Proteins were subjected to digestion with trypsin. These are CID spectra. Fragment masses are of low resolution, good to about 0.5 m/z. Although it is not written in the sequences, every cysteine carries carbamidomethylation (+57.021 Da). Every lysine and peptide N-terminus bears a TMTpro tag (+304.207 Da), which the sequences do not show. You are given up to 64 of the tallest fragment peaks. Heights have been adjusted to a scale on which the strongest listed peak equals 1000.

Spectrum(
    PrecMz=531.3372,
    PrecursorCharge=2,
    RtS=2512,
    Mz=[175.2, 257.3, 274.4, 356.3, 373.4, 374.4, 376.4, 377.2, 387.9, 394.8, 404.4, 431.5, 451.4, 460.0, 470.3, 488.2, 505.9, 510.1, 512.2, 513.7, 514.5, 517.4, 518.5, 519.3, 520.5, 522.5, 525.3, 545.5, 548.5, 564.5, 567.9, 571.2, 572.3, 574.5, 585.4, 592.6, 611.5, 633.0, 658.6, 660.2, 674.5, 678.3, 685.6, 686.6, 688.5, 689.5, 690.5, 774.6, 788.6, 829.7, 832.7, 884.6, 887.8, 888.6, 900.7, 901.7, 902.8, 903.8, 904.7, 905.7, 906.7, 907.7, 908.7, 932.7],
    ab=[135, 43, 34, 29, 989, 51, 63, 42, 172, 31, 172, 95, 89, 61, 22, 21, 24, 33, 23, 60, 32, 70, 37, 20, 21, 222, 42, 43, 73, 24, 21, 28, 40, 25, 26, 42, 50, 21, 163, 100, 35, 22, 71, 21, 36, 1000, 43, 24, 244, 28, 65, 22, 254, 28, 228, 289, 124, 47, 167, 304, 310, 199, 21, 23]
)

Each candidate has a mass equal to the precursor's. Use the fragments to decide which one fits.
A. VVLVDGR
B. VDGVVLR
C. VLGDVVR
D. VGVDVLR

Choice C, VLGDVVR.

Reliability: 99%
Explained peaks: y1 (175.2), y2 (274.4), y3 (373.4), y5 (545.5), y6 (658.6), b1 (404.4), b3 (574.5), b4 (689.5), b5 (788.6), b6 (887.8), y2-NH3 (257.3), y3-NH3 (356.3), y4-H2O (470.3), a1 (376.4), p-H2O 2+ (522.5), y3 13C (374.4), b4 13C (690.5), b6 13C (888.6)